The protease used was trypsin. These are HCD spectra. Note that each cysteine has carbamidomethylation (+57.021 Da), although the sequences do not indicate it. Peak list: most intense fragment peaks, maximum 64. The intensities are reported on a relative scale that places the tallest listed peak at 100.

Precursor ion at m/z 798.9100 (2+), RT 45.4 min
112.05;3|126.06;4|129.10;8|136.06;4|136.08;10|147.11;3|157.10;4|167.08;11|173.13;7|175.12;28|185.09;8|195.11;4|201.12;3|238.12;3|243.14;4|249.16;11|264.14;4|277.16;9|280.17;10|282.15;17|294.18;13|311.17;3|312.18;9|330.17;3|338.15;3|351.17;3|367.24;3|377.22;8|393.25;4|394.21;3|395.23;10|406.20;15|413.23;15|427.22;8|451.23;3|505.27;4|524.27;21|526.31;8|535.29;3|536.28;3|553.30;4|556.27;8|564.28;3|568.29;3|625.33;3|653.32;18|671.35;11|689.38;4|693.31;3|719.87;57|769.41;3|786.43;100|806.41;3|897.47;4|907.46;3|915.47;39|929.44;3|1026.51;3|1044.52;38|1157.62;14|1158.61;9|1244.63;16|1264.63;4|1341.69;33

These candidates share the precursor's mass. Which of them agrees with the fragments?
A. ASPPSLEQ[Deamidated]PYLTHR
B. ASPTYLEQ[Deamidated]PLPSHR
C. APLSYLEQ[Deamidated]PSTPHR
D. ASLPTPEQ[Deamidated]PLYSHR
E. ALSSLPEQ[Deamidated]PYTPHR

The answer is A, ASPPSLEQ[Deamidated]PYLTHR.

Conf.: near certain, 99%
Fragment assignments: 175.12 (y(1)), 312.18 (y(2)), 413.23 (y(3)), 526.31 (y(4)), 689.38 (y(5)), 786.43 (y(6)), 915.47 (y(7)), 1044.52 (y(8)), 1244.63 (y(10)), 1341.69 (y(11)), 671.35 (y(11)^2), 719.87 (y(12)^2), 553.30 (b(6)), 769.41 (y(6)-NH3), 897.47 (y(7)-H2O), 1026.51 (y(8)-H2O), 238.12 (b(3)-H2O), 535.29 (b(6)-H2O), 157.10 (int(SP-CO)), 167.08 (int(SP-H2O)), 173.13 (int(SL-CO)), 185.09 (int(SP)), 195.11 (int(PP)), 201.12 (int(SL)), 243.14 (int(LE)), 249.16 (int(YL-CO)), 264.14 (int(SPP-H2O)), 277.16 (int(YL)), 282.15 (int(SPP)), 330.17 (int(SLE)), 395.23 (int(PPSL)), 427.22 (int(PSLE)), 524.27 (int(PPSLE)), 556.27 (int(PSLEQ[Deamidated])), 653.32 (int(PPSLEQ[Deamidated])), 136.08 (immonium Y)